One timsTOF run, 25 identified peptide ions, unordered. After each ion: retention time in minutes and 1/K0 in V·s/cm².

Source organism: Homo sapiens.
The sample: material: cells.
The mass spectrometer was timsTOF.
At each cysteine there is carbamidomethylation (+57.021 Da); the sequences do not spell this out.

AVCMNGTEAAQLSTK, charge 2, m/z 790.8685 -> 1/K0 1.042, RT 27.6 min
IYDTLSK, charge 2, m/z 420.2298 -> 1/K0 0.810, RT 18.3 min
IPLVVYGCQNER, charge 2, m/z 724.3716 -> 1/K0 1.037, RT 42.5 min
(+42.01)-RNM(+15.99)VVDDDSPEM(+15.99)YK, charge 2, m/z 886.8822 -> 1/K0 1.068, RT 13.0 min
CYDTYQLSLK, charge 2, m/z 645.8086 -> 1/K0 0.970, RT 39.6 min
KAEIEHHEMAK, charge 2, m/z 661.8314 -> 1/K0 0.977, RT 6.5 min
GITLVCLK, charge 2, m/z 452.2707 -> 1/K0 0.824, RT 45.8 min
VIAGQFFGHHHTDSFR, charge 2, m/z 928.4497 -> 1/K0 1.178, RT 27.5 min
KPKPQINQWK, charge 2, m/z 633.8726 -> 1/K0 0.963, RT 8.6 min
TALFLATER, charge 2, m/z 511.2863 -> 1/K0 0.872, RT 42.0 min
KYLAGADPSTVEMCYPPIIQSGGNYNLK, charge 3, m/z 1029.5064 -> 1/K0 1.074, RT 62.2 min
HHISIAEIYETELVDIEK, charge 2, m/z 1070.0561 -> 1/K0 1.265, RT 67.2 min
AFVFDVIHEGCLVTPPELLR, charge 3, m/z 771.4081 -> 1/K0 0.942, RT 82.6 min
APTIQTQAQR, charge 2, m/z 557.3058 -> 1/K0 0.902, RT 10.0 min
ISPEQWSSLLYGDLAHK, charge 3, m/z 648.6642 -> 1/K0 0.896, RT 74.6 min
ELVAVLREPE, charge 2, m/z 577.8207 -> 1/K0 0.907, RT 44.4 min
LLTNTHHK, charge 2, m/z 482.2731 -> 1/K0 0.849, RT 6.0 min
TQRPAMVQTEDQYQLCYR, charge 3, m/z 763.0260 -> 1/K0 0.927, RT 33.8 min
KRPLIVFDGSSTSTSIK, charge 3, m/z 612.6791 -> 1/K0 0.887, RT 32.4 min
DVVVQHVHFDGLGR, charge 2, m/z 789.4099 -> 1/K0 1.072, RT 39.5 min
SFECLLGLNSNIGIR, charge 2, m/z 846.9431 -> 1/K0 1.091, RT 73.6 min
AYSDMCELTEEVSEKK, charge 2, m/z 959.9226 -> 1/K0 1.192, RT 40.0 min
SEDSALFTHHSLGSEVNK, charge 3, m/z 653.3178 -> 1/K0 0.913, RT 25.9 min
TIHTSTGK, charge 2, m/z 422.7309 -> 1/K0 0.776, RT 0.9 min
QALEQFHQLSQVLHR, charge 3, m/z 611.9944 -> 1/K0 0.884, RT 46.6 min